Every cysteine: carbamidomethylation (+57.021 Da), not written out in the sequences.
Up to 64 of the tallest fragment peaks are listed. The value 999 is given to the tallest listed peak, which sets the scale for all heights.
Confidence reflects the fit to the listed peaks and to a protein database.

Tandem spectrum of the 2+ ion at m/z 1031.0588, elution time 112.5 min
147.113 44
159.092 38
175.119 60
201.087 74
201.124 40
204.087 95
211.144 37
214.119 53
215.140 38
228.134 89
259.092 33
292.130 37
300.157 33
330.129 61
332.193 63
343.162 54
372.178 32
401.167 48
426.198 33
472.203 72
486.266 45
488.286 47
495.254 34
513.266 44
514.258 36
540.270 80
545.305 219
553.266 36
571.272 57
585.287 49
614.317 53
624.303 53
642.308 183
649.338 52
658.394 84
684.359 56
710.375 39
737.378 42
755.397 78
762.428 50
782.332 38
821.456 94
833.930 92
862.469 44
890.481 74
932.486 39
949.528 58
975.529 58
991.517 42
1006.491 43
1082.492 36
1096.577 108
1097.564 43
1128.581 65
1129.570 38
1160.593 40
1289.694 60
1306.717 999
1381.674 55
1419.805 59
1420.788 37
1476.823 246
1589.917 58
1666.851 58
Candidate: unknown

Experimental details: The protease here was trypsin.